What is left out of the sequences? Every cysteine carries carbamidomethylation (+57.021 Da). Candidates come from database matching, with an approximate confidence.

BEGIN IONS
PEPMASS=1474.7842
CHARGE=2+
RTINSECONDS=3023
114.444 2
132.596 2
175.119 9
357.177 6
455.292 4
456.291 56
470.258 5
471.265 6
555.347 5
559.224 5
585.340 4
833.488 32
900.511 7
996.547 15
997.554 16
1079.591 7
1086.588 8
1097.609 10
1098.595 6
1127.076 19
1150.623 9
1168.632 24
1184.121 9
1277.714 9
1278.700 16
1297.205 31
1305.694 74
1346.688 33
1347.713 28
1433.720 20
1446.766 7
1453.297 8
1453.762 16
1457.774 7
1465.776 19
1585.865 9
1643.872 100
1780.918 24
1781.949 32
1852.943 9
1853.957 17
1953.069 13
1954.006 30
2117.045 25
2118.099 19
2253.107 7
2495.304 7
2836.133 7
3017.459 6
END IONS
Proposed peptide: LQDLLLHYTAHPLSPYGETLTEPLAR
Confidence: confident
Mods: none | Elemental formula: C135H210N34O40 | Calculated mass: 2947.5444 Da | Error: +3.2 ppm | Bonds covered: 15 of 25 | From protein: SH2 domain-containing protein 2A (SH2D2A, Q9NP31) | Protein's organism: Homo sapiens | Order taken from the database: L1-D3, P12-L13, P15-Y16, G17-E18, T19-T21, P23-A25
Ion assignments: 175.119 is y1; 456.291 is y4; 585.340 is y5; 900.511 is y8; 1086.588 is y10; 1346.688 is y12; 1433.720 is y13; 1643.872 is y15; 1780.918 is y16; 2253.107 is y20; 1127.076 is y20++; 357.177 is b3; 470.258 is b4; 833.488 is b7; 996.547 is b8; 1097.609 is b9; 1168.632 is b10; 1305.694 is b11; 1079.591 is b9-H2O; 1150.623 is b10-H2O; 1585.865 is b14-NH3; 1465.776 is prec-H2O++; 997.554 is b8 M+1

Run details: The sample originates from Homo sapiens. The protein sample was treated with trypsin for digestion. Fragmentation: HCD.